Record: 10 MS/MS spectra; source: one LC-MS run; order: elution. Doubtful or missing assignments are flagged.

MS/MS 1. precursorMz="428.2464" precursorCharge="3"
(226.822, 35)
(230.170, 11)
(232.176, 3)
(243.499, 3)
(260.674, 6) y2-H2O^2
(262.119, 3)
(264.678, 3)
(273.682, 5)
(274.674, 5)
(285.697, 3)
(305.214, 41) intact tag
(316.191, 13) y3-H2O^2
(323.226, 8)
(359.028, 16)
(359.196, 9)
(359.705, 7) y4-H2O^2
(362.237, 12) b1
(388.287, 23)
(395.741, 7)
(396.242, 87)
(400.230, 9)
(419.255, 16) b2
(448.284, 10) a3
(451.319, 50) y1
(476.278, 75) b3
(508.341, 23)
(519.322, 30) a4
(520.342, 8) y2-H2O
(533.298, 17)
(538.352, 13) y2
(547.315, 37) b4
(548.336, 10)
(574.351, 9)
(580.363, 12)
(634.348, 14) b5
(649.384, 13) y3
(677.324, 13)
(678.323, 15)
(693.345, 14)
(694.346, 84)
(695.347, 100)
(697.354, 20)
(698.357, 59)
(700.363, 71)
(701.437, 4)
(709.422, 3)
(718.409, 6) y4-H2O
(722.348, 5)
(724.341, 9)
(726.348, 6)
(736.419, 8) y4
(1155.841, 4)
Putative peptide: [TMTpro]-GGGASE[Dehydrated]SK[TMTpro] (confidence 0.75); [TMTpro]-GGGASES[Dehydrated]K[TMTpro] (confidence 0.10)
Same sequence; the site is what is uncertain.
Neutral mass: 1281.717 Da

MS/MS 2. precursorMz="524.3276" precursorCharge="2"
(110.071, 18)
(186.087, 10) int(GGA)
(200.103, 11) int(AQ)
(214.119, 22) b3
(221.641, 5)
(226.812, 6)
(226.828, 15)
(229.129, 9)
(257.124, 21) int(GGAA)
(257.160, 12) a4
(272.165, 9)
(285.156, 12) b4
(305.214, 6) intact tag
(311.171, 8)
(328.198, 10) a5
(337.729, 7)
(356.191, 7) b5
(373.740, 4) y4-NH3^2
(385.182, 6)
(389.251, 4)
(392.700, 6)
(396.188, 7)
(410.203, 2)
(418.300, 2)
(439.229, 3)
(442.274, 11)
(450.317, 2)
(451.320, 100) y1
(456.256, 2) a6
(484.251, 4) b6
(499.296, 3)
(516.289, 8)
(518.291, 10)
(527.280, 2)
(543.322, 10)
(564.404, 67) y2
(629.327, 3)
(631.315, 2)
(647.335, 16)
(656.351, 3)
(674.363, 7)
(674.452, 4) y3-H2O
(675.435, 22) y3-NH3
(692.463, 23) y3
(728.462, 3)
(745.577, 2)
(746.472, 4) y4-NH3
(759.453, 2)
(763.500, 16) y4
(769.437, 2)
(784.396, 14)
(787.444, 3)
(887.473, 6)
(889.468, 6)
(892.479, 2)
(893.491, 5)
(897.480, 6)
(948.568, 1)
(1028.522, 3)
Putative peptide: VGGAAQIK[TMTpro] (confidence 0.99)
PTMs: a TMTpro tag on K8
Monoisotopic mass: 1046.6409 Da
Cleavages seen: 5 of 7
Neutral mass: 1046.641 Da

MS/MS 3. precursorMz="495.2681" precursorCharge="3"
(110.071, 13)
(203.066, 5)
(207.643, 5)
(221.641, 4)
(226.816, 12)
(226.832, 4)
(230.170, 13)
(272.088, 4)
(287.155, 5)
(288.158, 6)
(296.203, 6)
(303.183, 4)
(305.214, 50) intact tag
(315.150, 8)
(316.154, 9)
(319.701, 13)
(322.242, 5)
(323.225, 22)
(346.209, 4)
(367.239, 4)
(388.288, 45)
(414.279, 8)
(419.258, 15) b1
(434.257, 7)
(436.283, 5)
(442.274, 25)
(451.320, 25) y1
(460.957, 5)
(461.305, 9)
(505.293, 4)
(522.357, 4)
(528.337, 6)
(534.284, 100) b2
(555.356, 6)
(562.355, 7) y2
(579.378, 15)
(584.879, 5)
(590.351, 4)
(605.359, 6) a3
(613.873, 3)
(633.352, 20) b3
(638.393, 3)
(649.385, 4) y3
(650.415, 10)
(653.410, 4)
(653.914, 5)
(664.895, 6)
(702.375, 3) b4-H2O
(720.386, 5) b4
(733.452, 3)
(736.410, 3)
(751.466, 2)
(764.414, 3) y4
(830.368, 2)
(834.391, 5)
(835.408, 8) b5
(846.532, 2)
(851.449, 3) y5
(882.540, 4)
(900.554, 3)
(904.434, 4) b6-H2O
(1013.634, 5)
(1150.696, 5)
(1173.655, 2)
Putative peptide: [TMTpro]-NDVSDSE[Dehydrated]K[TMTpro] (confidence 0.45); [TMTpro]-NDVSDS[Dehydrated]EK[TMTpro] (confidence 0.40)
Same sequence; the site is what is uncertain.
Neutral mass: 1482.782 Da

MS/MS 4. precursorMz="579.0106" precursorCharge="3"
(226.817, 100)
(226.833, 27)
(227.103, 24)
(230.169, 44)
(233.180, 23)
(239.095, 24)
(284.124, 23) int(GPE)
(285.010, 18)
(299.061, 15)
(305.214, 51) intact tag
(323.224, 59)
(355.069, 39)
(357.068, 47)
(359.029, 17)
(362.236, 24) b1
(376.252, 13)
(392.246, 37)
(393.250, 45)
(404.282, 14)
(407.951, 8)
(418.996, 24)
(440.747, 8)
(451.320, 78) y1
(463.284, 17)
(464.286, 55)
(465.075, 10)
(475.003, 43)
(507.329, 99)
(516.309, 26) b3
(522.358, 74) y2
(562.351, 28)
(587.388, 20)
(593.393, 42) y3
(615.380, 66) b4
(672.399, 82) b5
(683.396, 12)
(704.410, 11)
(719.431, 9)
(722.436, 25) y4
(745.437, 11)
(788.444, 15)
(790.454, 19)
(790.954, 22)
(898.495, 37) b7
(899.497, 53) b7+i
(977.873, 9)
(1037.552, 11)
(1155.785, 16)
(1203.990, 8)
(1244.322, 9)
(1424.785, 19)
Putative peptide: [TMTpro]-GPGVGPEIEAAK[TMTpro] via the M+2 peak (confidence 0.99)
PTMs: a TMTpro tag on the N-terminus and a TMTpro tag on K12
Monoisotopic mass: 1732.0016 Da
Cleavages seen: 9 of 11
Neutral mass: 1734.010 Da (M+2 peak)

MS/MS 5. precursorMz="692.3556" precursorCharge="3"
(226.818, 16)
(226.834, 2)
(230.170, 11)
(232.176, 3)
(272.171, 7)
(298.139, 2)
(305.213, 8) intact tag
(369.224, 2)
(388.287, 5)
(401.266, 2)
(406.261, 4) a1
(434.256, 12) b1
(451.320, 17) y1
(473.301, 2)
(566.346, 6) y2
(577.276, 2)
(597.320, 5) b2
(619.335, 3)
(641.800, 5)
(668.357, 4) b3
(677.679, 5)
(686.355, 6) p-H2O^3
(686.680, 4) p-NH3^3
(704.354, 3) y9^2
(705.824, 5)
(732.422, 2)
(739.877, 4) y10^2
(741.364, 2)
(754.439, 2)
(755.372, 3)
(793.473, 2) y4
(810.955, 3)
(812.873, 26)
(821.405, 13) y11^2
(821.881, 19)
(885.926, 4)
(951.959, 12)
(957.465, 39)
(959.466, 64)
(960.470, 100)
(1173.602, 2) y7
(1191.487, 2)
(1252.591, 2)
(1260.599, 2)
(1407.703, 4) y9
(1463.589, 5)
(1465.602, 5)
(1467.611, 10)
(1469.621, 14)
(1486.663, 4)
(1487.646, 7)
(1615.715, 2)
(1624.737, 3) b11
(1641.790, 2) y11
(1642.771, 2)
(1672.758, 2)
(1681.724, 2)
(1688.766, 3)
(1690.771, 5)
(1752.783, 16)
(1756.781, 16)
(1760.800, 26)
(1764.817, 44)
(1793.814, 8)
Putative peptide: [TMTpro]-EYASFTQEQVDK[TMTpro] + a sodium ion in place of a proton (+21.982 Da) (site open) (confidence 0.40)
Neutral mass: 2074.045 Da

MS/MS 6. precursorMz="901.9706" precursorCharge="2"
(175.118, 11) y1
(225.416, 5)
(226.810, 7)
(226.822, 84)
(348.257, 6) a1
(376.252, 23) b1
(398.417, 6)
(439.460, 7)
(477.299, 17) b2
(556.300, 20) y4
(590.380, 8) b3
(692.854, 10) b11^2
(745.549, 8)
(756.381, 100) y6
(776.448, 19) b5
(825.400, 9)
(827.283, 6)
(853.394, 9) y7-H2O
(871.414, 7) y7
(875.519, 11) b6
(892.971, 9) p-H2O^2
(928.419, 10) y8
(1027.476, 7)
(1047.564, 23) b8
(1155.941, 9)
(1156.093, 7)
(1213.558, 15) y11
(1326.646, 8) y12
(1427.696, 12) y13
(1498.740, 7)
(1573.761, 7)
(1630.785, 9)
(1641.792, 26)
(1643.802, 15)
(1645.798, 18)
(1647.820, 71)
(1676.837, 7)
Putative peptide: [TMTpro]-ATLGEVGN[Deamidated]AEHMLR (confidence 0.99)
PTMs: a TMTpro tag on the N-terminus and deamidation on N8
Monoisotopic mass: 1801.9317 Da
Cleavages seen: 10 of 13
Neutral mass: 1801.927 Da

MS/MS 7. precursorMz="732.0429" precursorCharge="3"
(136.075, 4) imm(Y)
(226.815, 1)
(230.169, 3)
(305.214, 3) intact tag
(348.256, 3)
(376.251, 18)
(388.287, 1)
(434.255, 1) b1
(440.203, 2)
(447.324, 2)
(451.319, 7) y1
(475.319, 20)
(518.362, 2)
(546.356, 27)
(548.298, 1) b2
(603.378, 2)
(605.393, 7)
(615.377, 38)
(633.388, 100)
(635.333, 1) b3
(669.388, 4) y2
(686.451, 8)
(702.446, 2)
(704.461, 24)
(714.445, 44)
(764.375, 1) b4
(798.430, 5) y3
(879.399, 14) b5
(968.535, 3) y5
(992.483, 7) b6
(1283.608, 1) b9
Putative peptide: [TMTpro]-ENSEDIYAGIEW[Dioxidation]K[TMTpro] (confidence 0.40)
Neutral mass: 2193.107 Da

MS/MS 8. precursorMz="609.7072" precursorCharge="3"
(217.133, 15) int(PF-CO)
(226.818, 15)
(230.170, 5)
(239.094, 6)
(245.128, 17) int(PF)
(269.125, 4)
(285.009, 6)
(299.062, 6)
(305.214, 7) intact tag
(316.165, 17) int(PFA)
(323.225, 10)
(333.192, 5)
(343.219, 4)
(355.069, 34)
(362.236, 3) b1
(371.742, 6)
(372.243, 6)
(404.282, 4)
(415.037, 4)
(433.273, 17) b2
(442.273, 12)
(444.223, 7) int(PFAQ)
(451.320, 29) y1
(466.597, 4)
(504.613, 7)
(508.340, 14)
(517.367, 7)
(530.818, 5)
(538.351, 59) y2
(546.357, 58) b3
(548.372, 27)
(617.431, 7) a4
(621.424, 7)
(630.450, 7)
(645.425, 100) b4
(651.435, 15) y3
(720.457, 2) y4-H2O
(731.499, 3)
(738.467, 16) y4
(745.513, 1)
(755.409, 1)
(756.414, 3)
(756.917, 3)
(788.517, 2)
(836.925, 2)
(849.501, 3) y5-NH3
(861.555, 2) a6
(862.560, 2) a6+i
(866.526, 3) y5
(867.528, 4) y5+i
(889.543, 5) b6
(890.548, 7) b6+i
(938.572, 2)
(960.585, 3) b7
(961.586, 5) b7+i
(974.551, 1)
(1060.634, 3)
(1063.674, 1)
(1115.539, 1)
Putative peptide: [TMTpro]-GALVPFAQSLSK[TMTpro] via the M+1 peak (confidence 0.99)
PTMs: a TMTpro tag on the N-terminus and a TMTpro tag on K12
Monoisotopic mass: 1825.0959 Da
Cleavages seen: 10 of 11
Neutral mass: 1826.100 Da (M+1 peak)

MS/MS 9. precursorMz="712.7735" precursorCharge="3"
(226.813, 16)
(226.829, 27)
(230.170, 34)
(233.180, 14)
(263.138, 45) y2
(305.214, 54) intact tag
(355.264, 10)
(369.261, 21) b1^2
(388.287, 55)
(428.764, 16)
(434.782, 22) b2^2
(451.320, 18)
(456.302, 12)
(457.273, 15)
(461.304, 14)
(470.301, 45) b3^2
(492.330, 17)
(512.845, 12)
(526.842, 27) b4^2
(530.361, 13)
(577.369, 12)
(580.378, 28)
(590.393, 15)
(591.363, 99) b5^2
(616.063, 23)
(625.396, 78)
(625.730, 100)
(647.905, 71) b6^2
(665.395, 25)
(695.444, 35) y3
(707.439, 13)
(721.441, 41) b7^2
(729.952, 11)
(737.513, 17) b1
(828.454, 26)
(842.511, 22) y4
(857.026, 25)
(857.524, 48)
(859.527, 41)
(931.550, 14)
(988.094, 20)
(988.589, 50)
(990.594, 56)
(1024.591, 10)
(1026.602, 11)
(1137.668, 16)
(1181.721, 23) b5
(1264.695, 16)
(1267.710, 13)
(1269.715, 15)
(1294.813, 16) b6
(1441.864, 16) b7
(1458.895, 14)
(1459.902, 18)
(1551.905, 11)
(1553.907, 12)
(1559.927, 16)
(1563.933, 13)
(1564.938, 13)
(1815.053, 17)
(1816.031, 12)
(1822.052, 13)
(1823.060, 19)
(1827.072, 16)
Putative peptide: [TMTpro]-K[TMTpro]MALELFK[TMTpro]PF (confidence 0.99)
PTMs: a TMTpro tag on the N-terminus, a TMTpro tag on K1 and a TMTpro tag on K8
Monoisotopic mass: 2135.2998 Da
Cleavages seen: 8 of 9
Neutral mass: 2135.299 Da
Cleavage: one end was not made by the enzyme

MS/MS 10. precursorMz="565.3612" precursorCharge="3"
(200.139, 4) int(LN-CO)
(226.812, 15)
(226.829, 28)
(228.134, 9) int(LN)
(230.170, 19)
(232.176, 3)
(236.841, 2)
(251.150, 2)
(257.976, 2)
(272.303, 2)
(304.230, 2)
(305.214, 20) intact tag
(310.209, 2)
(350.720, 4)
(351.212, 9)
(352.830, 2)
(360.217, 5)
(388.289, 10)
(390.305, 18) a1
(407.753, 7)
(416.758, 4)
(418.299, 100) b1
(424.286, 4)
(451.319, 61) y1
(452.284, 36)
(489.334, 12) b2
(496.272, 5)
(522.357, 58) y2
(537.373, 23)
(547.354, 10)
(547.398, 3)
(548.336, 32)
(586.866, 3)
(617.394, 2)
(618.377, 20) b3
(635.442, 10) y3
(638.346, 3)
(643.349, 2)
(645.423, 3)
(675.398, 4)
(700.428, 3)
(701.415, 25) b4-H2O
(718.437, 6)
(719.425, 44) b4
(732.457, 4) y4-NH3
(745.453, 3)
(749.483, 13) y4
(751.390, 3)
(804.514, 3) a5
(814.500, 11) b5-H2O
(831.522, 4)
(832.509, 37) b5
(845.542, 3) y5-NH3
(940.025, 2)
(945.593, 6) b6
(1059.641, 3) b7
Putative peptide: [TMTpro]-IAQ[Deamidated]TLLNLAK[TMTpro] (confidence 0.99)
PTMs: a TMTpro tag on the N-terminus, deamidation on Q3 and a TMTpro tag on K10
Monoisotopic mass: 1693.0635 Da
Cleavages seen: 9 of 9
Neutral mass: 1693.062 Da

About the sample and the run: Peptides were generated by digestion with trypsin. Source instrument: Orbitrap Fusion Lumos.